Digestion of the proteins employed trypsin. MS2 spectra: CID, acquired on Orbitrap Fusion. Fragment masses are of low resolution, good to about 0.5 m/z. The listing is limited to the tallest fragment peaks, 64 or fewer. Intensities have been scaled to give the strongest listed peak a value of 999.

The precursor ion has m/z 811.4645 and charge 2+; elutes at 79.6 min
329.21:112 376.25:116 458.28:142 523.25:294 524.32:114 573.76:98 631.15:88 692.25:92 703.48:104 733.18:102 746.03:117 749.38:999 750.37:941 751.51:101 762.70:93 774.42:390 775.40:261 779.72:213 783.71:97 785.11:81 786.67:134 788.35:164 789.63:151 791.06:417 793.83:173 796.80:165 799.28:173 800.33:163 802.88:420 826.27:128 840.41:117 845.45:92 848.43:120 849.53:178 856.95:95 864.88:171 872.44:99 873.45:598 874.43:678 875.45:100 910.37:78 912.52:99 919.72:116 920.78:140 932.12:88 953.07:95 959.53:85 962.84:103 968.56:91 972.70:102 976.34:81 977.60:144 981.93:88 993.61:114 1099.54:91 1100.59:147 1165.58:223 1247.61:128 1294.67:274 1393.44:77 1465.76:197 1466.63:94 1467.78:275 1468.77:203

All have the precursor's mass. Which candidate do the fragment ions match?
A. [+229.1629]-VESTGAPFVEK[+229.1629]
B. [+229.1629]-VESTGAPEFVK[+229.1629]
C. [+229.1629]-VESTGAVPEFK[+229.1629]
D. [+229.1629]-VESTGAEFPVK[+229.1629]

C: [+229.1629]-VESTGAVPEFK[+229.1629].

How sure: 0.99
Assigned peaks:
mz,ion
376.25,y1
523.25,y2
749.38,y4
848.43,y5
919.72,y6
976.34,y7
329.21,b1
458.28,b2
703.48,b5
774.42,b6
873.45,b7
1099.54,b9
959.53,y7-17
802.88,prec-18^2
524.32,y2 13C